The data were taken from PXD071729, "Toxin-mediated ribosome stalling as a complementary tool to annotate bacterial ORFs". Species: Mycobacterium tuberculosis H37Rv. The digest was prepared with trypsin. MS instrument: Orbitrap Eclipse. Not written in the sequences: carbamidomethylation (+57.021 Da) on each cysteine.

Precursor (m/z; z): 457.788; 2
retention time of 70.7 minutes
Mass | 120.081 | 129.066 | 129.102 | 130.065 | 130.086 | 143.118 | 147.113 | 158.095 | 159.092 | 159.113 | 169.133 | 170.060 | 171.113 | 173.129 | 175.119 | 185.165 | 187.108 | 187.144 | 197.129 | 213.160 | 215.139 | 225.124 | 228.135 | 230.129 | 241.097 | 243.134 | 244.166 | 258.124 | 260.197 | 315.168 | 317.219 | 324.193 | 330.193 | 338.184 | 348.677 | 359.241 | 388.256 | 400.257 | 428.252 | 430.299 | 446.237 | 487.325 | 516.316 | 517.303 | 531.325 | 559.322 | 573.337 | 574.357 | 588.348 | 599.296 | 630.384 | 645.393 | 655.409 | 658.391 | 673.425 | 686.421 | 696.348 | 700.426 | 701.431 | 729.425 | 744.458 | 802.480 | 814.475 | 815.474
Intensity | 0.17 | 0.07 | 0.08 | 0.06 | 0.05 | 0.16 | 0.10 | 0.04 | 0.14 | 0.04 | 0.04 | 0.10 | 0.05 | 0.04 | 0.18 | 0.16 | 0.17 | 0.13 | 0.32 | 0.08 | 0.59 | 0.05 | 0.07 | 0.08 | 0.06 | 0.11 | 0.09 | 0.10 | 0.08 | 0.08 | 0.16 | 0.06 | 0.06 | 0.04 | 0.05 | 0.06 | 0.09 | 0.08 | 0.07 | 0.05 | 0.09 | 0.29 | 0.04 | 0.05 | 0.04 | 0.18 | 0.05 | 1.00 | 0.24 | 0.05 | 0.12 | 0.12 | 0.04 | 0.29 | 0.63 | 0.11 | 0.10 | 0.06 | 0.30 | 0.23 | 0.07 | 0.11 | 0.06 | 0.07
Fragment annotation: y1 +K 147.113, y2 +I 260.197, y4 +GA 388.256, y5 +V 487.325, y5 2+ 244.166, y7 +SA 645.393, y8 +V 744.458, b2 +GI 171.113, b5 +VSA 428.252, y1-H2O 129.102, y1-NH3 130.086, a2 143.118, a5 400.257
Proposed peptide: GIVSAVGAIK (0.90)
Chemical formula: C41H75N11O12
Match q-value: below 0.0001
Protein: Putative threonylcarbamoyl-AMP synthase (Rv1301, P9WGC9)
Protein positions: 16-25
Organism: Mycobacterium tuberculosis
Likely interfering peptide: WAVLAAER/2 at m/z 458.26, with y1 175.119, b2 258.124, y4 446.237, y5 559.322, y6 658.391, y7 729.425